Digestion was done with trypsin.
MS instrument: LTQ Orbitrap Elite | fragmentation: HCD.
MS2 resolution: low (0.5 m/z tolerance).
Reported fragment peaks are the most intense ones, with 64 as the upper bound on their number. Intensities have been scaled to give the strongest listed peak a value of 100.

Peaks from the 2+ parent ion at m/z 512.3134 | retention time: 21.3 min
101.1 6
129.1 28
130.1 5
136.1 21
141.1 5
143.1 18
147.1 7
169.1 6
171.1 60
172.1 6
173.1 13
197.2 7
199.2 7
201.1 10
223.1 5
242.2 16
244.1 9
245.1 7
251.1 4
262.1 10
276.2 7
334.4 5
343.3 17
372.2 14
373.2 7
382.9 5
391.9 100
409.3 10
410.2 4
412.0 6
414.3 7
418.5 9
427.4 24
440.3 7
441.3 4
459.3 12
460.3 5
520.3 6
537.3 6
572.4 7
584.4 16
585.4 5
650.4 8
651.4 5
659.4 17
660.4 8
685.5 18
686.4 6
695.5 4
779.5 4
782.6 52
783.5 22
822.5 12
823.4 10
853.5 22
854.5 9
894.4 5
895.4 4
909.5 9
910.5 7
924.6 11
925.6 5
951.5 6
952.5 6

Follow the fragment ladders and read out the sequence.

At charge 2+, a precursor m/z of 512.3134 gives a neutral mass of 1022.612 Da.

y ladder, read from the C-terminal end, beginning with water plus a proton (19.018):
y1 147.1: +128.1 = K/Q
y3 343.3: +196.2 = a gap consistent with P + V
y4 414.3: +71.0 = A
y6 584.4: +170.1 = a gap consistent with A + V, or G + L/I
y7 685.5: +101.1 = T
y8 782.6: +97.1 = P
y9 853.5: +70.9 = A
y10 924.6: +71.1 = A
Remaining mass between the last y ion and MH+: 99.0 = V

b ladder from the N-terminus, baseline proton = 1.007:
b2 171.1: +170.1 = a gap consistent with A + V, or G + L/I
b3 242.2: +71.1 = A
b5 440.3: +198.1 = a gap consistent with P + T, or V + V

Partial sequence: VAAPT{170.1}A{196.2}(K/Q).

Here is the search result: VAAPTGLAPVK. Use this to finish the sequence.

170.1 Da is GL, whose residues add up to 170.106.
196.2 Da is PV, whose residues add up to 196.121.
Its calculated mass is 1022.612 Da, and the precursor gives 1022.612.

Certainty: 0.99
Fragment matches:
147.1,y1
343.3,y3
414.3,y4
584.4,y6
685.5,y7
782.6,y8
391.9,y8^2
853.5,y9
427.4,y9^2
924.6,y10
171.1,b2
242.2,b3
440.3,b5
129.1,y1-18
418.5,y9-18^2
143.1,a2
585.4,y6+i
686.4,y7+i
783.5,y8+i
854.5,y9+i
925.6,y10+i